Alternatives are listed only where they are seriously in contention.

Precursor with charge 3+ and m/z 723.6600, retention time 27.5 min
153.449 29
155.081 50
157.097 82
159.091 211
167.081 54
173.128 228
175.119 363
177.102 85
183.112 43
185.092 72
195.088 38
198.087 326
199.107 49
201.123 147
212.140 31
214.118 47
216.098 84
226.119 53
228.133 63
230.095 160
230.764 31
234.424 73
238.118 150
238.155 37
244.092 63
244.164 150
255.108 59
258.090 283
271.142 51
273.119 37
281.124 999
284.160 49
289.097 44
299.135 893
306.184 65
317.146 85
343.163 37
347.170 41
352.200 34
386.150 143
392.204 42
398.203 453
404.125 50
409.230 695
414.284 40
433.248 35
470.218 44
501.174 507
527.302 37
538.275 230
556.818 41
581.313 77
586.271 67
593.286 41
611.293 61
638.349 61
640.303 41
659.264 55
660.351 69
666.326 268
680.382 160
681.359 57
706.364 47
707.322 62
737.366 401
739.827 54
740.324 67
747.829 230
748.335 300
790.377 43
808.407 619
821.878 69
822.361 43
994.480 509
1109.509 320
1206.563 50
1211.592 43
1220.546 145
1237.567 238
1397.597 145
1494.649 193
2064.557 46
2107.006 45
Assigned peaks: y1 = 175.12; y3 = 409.23; y4 = 538.28; y5 = 666.33; y6 = 737.37; y7 = 808.41; y8 = 994.48; y9 = 1109.51; y10 = 1237.57; y11 = 1397.60; y12 = 1494.65; y12(2+) = 747.83; b2 = 216.10; b3 = 317.15; y3-17 = 392.20; y10-17 = 1220.55; b2-18 = 198.09; b3-18 = 299.14; b4-18 = 398.20; internal-TV-28 = 173.13; internal-TV-18 = 183.11; internal-TP = 199.11; internal-TV = 201.12; internal-PC[Carbamidomethyl]-28 = 230.10; internal-QD = 244.09; internal-PC[Carbamidomethyl] = 258.09; internal-AAQ = 271.14; internal-C[Carbamidomethyl]Q = 289.10; internal-PC[Carbamidomethyl]Q = 386.15; internal-C[Carbamidomethyl]QD = 404.13; internal-PC[Carbamidomethyl]QD = 501.17; imm. W = 159.09; y12(2+) M+1 = 748.34
Peptide call: [Carbamyl]-ATTVTGTPC[Carbamidomethyl]QDWAAQEPHR, 0.90
Formula: C90H137N29O32S
Mass error: -5.7 ppm
Cleavages seen: 13 of 18
Order not fixed by the main ion series: A1-T2, V4-T7, P17-H18

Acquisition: Derived from Homo sapiens. Cleavage enzyme: trypsin. Ion dissociation was performed by HCD.